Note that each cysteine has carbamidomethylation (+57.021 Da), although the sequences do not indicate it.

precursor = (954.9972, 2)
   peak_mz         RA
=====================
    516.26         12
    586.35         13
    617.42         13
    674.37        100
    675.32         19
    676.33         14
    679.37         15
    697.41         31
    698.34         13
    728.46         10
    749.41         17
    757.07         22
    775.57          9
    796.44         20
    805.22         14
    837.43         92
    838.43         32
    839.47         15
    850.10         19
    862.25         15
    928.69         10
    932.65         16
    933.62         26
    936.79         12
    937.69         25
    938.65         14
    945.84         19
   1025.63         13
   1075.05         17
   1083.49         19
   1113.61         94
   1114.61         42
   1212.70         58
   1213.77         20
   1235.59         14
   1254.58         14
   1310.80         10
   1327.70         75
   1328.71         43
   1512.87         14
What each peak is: y4+ (516.26), y5+ (617.42), y6+ (674.37), y7+ (837.43), y9+ (1113.61), y10+ (1212.70), y11+ (1327.70), y12++ (728.46), y13+ (1512.87), y13++ (757.07), y15++ (850.10), b7+ (697.41), b8+ (796.44), b11+ (1235.59), b7-H2O+ (679.37), precursor-H2O++ (945.84), y6+ isotope (675.32), b7+ isotope (698.34), y7+ isotope (838.43), y9+ isotope (1114.61), y10+ isotope (1213.77), y11+ isotope (1328.71)
Best match: [Gln->pyro-Glu]-QVSVGKDVYLYGTINNR - firm, 99%
Calculated monoisotopic mass: 1907.9741 Da | Backbone bonds with an ion: 10 of 16 | Precursor neutral mass: 1907.980 Da | Residues whose order the peaks leave open: Q1-V2, S3-V4, Y9-L10, I14-R17

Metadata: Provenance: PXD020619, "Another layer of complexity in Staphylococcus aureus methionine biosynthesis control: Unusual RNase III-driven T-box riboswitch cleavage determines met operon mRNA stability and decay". The sample material stems from Staphylococcus aureus subsp. aureus str. Newman. The sample: strain: Newman; material: cells; medium: chemically defined medium without methionine; treatment: methionine addition after methionine deprivation; dose: 10 mM methionine; time: 60 min after methionine addition; method: Orbitrap Elite, label-free. Digestion was done with trypsin. Ions fragmented via CID. Low-resolution MS/MS; allow 0.5 m/z on fragment masses.